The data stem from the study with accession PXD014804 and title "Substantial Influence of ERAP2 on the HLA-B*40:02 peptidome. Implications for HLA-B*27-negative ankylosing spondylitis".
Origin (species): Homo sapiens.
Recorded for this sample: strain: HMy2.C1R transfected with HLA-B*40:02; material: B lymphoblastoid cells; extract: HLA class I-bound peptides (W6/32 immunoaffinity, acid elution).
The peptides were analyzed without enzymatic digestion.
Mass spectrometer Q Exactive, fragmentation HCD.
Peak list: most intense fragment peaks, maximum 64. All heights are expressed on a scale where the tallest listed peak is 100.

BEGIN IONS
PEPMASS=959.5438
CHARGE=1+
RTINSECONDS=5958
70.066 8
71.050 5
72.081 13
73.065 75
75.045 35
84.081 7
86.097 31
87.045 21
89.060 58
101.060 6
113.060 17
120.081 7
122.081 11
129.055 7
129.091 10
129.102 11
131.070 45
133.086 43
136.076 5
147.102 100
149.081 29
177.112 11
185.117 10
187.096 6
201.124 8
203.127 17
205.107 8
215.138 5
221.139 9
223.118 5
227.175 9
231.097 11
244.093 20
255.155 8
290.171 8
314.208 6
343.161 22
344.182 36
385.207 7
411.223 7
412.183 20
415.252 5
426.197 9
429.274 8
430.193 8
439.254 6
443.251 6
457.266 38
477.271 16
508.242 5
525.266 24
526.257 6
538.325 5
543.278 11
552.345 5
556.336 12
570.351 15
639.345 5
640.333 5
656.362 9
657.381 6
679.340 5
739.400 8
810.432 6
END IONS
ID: NEVSLLTAL - 98%
Modifications: none
Formula: C42H74N10O15
Monoisotopic mass: 958.5335 Da
Error: +3.1 ppm
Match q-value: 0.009
Taxon: Homo sapiens
Observed mass: 958.537 Da
Order not fixed by the main ion series: N1-E2, T7-L9
Ions assigned:
- immonium V, 72.081
- immonium L/I, 86.097
- b(2), 244.093
- b(3), 343.161
- b(4)-H2O, 412.183
- b(4), 430.193
- b(5)-H2O, 525.266
- b(5), 543.278
- b(6), 656.362
- b(7)-H2O, 739.400
- b(8)-H2O, 810.432